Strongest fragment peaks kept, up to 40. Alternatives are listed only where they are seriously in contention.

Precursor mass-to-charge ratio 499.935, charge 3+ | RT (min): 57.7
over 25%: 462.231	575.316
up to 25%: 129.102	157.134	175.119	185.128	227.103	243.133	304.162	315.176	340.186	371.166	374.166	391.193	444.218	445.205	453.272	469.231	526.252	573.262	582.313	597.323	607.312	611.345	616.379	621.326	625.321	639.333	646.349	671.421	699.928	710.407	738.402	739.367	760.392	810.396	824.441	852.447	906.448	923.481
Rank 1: IPELEGVNALASER - 98%
Modifications: none | Intensity explained: 86% | Source protein: Acireductone dioxygenase (ADI1, A0A8S8ZF69) | Residues: 38-51 | Protein's organism: Sordaria macrospora
Peak labels: y(4)+ 462.23 | y(5)+ 575.32 | b(6)+ 639.33 | y(3)+ 391.19 | b(8)+ 852.45 | y(1)+ 175.12 | y(6)+ 646.35 | b(7)+ 738.40 | b(3)+ 340.19 | b(9)+ 923.48 | PELEGV internal 625.32 | y(7)+ 760.39 | PELE internal 469.23 | PE internal 227.10 | b(5)+ 582.31 | y(4)-H2O+ 444.22 | AL-CO internal 157.13 | a(7)+ 710.41 | PELEG internal 526.25 | y(4)-NH3+ 445.21 | b(6)-H2O+ 621.33 | y(3)-NH3+ 374.17 | AL internal 185.13 | b(9)-NH3+ 906.45 | y(2)+ 304.16 | EL internal 243.13 | b(4)+ 453.27

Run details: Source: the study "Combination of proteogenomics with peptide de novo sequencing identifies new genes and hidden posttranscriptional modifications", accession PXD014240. The material is from Sordaria macrospora. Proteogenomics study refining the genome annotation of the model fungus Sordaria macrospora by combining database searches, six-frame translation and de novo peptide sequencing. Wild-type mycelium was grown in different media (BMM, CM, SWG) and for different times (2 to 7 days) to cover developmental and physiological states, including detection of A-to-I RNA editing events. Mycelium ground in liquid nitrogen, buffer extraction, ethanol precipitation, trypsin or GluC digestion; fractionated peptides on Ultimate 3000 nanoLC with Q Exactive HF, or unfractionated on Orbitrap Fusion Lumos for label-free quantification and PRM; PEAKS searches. Sample conditions: strain: R19027 (wild type); genotype: wild type; genome: PRJNA391581; material: mycelium; time: 7 days; medium: BMM liquid medium; method: trypsin digestion, pH 8. The digestion used trypsin.